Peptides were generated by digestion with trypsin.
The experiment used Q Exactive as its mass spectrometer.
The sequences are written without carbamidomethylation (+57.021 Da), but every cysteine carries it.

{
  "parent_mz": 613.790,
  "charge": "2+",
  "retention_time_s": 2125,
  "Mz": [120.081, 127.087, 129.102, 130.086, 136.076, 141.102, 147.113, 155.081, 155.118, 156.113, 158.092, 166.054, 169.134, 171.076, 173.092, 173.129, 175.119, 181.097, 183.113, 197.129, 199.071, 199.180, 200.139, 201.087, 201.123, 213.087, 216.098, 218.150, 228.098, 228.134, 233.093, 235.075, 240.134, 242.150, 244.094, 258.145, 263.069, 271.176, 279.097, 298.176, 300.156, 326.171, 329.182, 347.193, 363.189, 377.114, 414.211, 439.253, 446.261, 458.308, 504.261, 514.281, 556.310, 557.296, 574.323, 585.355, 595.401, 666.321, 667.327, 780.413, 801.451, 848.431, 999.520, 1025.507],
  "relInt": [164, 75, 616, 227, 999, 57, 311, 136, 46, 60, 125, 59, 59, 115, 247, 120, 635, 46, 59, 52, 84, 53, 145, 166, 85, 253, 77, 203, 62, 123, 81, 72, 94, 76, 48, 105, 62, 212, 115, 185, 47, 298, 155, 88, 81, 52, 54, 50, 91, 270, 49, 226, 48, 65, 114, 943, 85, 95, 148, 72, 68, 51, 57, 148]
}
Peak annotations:
- y1 +K, 147.11
- y2 +A, 218.15
- y3 +E, 347.19
- y4 +V, 446.26
- y5 +Q, 574.32
- y7 +NI, 801.45
- b2 +YD, 279.10
- y1-H2O, 129.10
- y1-NH3, 130.09
- y2-H2O, 200.14
- y2-NH3, 201.12
- y3-H2O, 329.18
- y5-H2O, 556.31
- y5-NH3, 557.30
- internal-VEA, 300.16
- internal-DM[Oxidation]N, 377.11
- Imm-Y, 136.08
Rank 1: YDM[Oxidation]NIQVEAK
Assignment confidence: 0.99
Modified residues: oxidation on M3 | Chemical formula: C52H83N13O19S | Bond coverage: 7 of 9 | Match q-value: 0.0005 | Neutral mass: 1225.565 Da | Order taken from the database: Y1-D2, N4-I5